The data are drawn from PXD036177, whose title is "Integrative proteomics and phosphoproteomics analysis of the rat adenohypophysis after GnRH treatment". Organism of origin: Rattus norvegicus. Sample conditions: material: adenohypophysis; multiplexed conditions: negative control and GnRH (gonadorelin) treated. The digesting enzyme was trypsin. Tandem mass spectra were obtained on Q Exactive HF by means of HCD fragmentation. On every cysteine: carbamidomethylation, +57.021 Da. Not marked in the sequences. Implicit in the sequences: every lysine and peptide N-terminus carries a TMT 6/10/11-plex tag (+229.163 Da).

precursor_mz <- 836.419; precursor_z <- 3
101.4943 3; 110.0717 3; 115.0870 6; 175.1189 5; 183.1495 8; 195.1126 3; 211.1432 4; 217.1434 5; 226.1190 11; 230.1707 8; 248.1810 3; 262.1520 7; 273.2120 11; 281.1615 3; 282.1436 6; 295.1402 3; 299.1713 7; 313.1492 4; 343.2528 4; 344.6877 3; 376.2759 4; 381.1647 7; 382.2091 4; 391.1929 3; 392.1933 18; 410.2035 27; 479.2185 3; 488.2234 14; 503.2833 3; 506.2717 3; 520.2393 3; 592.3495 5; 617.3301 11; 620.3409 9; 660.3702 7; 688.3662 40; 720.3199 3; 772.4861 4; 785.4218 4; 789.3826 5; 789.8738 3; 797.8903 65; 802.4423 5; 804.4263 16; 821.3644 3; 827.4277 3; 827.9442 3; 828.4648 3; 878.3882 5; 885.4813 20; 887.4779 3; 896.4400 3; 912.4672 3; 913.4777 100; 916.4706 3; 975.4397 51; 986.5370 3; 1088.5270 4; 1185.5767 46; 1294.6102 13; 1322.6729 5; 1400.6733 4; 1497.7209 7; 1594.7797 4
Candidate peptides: {"LCNAPQPPSQPLPGTAEEESR": "99%"}
Modified residues: only the fixed ones
Elemental formula: C103[13C]4H172N29[15N]O37S
Bond coverage: 18 of 20
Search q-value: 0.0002
Protein: Echinoderm microtubule-associated protein-like 4 (Eml4, A0A0G2K2Z0)
Residues: 905-925
Taxon: Rattus norvegicus
Measured neutral mass: 2506.235 Da
Order not shown by the fragments: S9-Q10, A16-E17
Explained peaks: 175.1189 = y1 | 183.1495 = internal-PL-CO | 195.1126 = internal-PP | 211.1432 = internal-PL | 226.1190 = internal-PQ | 230.1707 = intact tag | 262.1520 = y2 | 282.1436 = internal-PPS | 295.1402 = internal-PSQ-H2O | 313.1492 = internal-PSQ | 343.2528 = b1 | 391.1929 = y3 | 410.2035 = internal-QPPS | 479.2185 = y9-H2O²⁺ | 488.2234 = y9²⁺ | 503.2833 = b2 | 520.2393 = y4 | 617.3301 = b3 | 620.3409 = internal-PPSQPL | 660.3702 = a4 | 688.3662 = b4 | 720.3199 = y6 | 785.4218 = b5 | 789.3826 = y15-NH3²⁺ | 797.8903 = y15²⁺ | 821.3644 = y7 | 878.3882 = y8 | 885.4813 = a6 | 896.4400 = b6-NH3 | 913.4777 = b6 | 975.4397 = y9 | 1088.5270 = y10 | 1185.5767 = y11 | 1322.6729 = b10 | 1400.6733 = y13 | 1497.7209 = y14 | 1594.7797 = y15